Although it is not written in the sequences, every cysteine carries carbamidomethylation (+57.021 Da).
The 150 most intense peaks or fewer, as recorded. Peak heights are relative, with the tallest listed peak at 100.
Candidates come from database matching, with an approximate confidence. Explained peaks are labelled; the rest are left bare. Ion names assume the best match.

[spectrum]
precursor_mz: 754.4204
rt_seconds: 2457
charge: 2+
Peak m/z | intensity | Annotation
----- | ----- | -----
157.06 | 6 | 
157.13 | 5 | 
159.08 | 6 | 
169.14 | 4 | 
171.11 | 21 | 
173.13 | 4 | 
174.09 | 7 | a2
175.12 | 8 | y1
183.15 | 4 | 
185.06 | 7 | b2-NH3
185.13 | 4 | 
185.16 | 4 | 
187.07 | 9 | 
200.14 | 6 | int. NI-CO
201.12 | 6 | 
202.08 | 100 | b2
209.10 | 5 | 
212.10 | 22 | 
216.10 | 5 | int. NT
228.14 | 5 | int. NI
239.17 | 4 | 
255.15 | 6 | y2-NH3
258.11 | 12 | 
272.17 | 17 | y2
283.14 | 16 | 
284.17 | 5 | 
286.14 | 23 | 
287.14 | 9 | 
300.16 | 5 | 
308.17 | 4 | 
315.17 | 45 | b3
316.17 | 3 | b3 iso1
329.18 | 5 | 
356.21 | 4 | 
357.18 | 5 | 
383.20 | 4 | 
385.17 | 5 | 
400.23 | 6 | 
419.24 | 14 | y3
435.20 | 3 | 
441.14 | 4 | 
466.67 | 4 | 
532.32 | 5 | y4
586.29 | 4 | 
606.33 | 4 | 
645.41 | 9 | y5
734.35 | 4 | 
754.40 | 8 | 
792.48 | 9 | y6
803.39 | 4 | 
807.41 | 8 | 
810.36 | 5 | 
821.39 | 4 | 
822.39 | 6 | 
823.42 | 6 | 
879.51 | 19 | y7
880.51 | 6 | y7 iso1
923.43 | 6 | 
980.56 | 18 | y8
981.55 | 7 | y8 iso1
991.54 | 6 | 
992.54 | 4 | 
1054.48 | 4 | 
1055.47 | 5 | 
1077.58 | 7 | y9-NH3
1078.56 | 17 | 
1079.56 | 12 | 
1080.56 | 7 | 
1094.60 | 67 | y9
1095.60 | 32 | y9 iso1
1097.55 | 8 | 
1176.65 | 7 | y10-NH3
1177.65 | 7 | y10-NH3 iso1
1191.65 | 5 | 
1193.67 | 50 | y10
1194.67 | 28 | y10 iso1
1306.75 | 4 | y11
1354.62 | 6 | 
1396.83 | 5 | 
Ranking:
- SNIVNTSFLLFPR (confident)
Mods: none | Theoretical neutral mass: 1506.8195 Da | Share of listed intensity explained: 58% | Measured neutral mass: 1506.826 Da | Residues whose order the peaks leave open: S1-N2

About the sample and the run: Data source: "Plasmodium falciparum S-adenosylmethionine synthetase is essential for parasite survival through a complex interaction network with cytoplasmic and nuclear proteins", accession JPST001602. Experimental condition: organism: Plasmodium falciparum; strain: NF54; extract: streptavidin pull-down of biotinylated proteins; method: nanoLC-MS/MS Orbitrap Exploris 480 DDA positive mode. Enzyme used for proteolysis: trypsin. Method used for fragmentation: HCD.